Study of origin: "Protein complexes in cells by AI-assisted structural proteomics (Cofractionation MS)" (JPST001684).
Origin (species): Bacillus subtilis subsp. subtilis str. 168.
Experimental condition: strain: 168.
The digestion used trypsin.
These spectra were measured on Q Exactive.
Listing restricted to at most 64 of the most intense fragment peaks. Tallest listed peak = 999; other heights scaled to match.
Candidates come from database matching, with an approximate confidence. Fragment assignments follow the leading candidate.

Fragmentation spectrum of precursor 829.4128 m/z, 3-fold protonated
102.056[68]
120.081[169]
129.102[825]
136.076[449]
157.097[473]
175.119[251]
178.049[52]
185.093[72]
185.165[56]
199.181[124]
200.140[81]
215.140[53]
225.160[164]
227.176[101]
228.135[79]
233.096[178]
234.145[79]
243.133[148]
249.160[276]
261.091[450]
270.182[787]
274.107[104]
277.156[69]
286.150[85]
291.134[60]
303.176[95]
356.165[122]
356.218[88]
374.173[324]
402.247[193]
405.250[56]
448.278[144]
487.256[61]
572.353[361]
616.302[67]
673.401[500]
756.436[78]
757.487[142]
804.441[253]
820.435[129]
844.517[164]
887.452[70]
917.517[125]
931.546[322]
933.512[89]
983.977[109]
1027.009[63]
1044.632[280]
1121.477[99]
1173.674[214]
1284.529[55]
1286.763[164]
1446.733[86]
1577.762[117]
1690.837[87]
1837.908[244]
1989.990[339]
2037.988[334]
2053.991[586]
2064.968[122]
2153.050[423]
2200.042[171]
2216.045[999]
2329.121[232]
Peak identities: y1 +R at 175.119 | y2 +Q at 303.176 | y3 +V at 402.247 | y5 +GI at 572.353 | y6 +T at 673.401 | y7 +M[Oxidation] at 820.435 | y8 +I at 933.512 | y13 at 1577.762 | y14 +I at 1690.837 | y15 +F at 1837.908 | y16++ +E at 983.977 | y17 +S at 2053.991 | b2 +GV at 157.097 | b3 +I at 270.182 | y2-NH3 at 286.150 | y7-CH4SO at 756.436 | y17-CH4SO at 1989.990 | y18-CH4SO at 2153.050 | y18-NH3 at 2200.042 | a2 at 129.102 | int. VQ-CO at 200.140 | int. VQ at 228.135 | int. IY-CO at 249.160 | int. IY at 277.156 | imm. E at 102.056 | imm. F at 120.081 | imm. Y at 136.076
Best hit: GVIYSEFIDREEDIM[Oxidation]TGIVQR
Reliability: 99%
Other contenders: none close
Calculated monoisotopic mass: 2485.2159 Da
Error: +0.3 ppm
Matched intensity: 53%
Bond coverage: 14 of 20
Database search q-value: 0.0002
From protein: Transcription termination/antitermination protein NusA (nusA, P32727)
Species: Bacillus subtilis
Neutral mass: 2485.217 Da
Residues the ladder does not order: G1-V2, D9-D13, G17-I18